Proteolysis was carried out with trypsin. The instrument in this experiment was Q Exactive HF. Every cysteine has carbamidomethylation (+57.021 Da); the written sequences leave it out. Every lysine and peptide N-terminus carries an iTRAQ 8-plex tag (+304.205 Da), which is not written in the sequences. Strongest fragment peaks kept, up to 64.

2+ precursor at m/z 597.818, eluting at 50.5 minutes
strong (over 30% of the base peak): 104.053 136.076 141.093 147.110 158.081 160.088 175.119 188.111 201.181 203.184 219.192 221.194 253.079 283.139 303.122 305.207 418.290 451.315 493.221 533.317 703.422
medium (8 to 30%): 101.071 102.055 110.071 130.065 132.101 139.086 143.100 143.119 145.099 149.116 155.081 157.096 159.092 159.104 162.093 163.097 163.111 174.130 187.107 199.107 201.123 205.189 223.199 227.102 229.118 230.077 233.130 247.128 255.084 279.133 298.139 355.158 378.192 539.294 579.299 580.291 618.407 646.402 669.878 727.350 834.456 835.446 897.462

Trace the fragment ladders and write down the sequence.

With a charge of 2+, the precursor at m/z 597.818 amounts to 1193.621 Da as a neutral molecule.

Reading from the N-terminal end, the b series starts at a proton (1.007):
b1 418.290: +417.283 = L/I with the terminal +304.21
b2 533.317: +115.027 = D
b3 646.402: +113.085 = L/I
b4 703.422: +57.020 = G
b5 834.456: +131.034 = M
The whole peptide (MH+ - H2O) lies 342.16 above the last b ion, matching a gap that could be R + W

Together the steps give LDLGM<gap 342.16>, with each open stretch written as its mass. I and L are not distinguished.

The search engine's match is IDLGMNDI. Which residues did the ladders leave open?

NDI weighs 342.154, for the gap of 342.16.
Whole peptide: calculated 1193.627 Da, measured 1193.621.

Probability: 99%
Peak assignments: 104.05 (Imm-M), 132.10 (y1), 229.12 (y2-18), 247.13 (y2), 305.21 (whole tag), 418.29 (b1), 533.32 (b2), 618.41 (a3), 646.40 (b3), 703.42 (b4), 834.46 (b5)